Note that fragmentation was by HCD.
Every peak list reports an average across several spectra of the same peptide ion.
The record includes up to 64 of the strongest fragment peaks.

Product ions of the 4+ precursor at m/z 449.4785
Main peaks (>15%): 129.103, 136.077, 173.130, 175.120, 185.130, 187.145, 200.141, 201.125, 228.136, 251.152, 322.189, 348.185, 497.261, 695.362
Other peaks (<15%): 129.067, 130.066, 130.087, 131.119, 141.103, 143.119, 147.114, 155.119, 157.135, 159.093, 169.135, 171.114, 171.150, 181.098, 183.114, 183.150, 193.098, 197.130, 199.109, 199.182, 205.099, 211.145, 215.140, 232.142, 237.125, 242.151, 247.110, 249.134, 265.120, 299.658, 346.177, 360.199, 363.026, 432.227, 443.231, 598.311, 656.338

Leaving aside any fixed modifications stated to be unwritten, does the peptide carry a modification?
No modification to report.

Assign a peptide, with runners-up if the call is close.
  NIFGYQYTIPTHQGR (confidence 99%)

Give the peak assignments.
136.077,imm(Y)
171.114,int(PT-CO)
175.120,y1
181.098,int(PT-H2O)
183.150,int(IP-CO)
187.145,int(TI-CO)
197.130,int(TI-H2O)
199.109,int(PT)
200.141,a2
205.099,int(FG)
211.145,int(IP)
215.140,int(TI)
228.136,b2
232.142,y2
237.125,int(YT-CO)
247.110,int(YT-H2O)
249.134,y4++
265.120,int(YT)
299.658,y5++
348.185,y6++
360.199,y3
432.227,b4
497.261,y4
598.311,y5
695.362,y6

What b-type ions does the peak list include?
b2 and b4.

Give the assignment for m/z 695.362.
Ion y6 is the peak at m/z 695.362: the last 6 residues (PTHQGR), charge 1+.